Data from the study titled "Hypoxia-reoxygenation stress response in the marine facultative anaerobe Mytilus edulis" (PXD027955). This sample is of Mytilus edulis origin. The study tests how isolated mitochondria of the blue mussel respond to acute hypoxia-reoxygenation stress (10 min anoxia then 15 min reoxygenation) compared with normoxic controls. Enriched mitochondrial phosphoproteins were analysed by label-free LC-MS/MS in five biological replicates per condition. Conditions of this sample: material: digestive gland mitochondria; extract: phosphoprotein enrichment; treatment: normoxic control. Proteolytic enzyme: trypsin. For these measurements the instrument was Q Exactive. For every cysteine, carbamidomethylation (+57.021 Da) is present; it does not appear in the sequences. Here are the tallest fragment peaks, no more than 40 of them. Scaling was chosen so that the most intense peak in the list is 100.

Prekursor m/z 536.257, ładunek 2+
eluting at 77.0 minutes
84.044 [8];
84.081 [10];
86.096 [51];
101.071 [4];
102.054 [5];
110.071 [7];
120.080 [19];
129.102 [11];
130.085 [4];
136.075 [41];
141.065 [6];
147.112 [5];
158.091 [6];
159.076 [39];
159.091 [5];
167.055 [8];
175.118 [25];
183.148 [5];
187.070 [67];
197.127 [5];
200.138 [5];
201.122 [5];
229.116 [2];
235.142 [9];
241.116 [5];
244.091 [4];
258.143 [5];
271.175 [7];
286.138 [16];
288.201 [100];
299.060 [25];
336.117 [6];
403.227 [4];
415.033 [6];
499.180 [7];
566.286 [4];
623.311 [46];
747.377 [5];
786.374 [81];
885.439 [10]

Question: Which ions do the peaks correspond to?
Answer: 288.201 y2 | 786.374 y6 | 187.070 b2 | 86.096 L/I immonium | 623.311 y5 | 136.075 Y immonium | 159.076 a2 | 175.118 y1 | 286.138 b3 | 885.439 y7 | 271.175 y2-NH3 | 499.180 internal YGYD | 336.117 internal GYD | 158.091 y1-NH3 | 201.122 internal DI-CO | 258.143 a3 | 566.286 y4 | 403.227 y3 | 229.116 internal DI

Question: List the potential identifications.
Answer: DAVYGYDIR
Probability correct: 99%

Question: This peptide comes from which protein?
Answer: IolG (MEDL_37342, A0A8S3SU72), residues 282 to 290.